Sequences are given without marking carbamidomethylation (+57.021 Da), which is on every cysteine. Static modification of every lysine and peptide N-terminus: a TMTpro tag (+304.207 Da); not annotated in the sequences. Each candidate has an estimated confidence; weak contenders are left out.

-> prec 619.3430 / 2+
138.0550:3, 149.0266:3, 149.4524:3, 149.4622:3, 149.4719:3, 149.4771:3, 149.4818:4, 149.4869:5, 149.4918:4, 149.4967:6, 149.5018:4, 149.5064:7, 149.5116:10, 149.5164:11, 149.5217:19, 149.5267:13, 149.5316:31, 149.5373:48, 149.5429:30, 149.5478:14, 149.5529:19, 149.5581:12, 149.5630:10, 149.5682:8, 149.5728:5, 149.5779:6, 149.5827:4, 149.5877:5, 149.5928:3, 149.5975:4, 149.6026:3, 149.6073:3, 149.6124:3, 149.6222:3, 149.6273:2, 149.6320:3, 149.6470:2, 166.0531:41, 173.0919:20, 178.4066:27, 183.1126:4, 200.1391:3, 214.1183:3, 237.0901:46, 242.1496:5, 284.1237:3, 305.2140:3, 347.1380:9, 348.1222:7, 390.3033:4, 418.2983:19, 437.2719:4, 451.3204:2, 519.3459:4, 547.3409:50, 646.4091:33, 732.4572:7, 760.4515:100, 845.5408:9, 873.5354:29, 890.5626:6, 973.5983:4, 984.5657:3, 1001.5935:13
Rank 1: LEVNLQAM[Oxidation]
Chance of being right: 99%
Lower-ranked matches: none
Matched intensity: 52% | Backbone bonds with an ion: 7 of 7 | From protein: Myosin-9 (MYH9, P35579) | Location: 1558-1565 | Protein's organism: Homo sapiens | Cleavage: one end was not made by the enzyme | Order not fixed by the main ion series: none
What each peak is: {"166.0531": "y1", "237.0901": "y2", "418.2983": "b1", "547.3409": "b2", "646.4091": "b3", "760.4515": "b4", "873.5354": "b5", "1001.5935": "b6", "173.0919": "y2-CH4SO", "347.1380": "y3-H2O", "348.1222": "y3-NH3", "984.5657": "b6-NH3", "390.3033": "a1", "519.3459": "a2", "732.4572": "a4", "845.5408": "a5", "973.5983": "a6", "214.1183": "internal-VN", "242.1496": "internal-LQ", "305.2140": "tag ion"}

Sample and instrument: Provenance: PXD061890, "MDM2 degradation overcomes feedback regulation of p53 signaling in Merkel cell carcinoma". The biological source of the sample is Homo sapiens. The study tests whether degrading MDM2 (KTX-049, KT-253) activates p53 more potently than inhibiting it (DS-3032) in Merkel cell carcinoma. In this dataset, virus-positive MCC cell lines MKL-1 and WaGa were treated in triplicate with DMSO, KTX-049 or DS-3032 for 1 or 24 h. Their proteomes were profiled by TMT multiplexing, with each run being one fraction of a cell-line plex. Proteolytic enzyme: trypsin. Data were collected with HCD fragmentation on Orbitrap Fusion Lumos.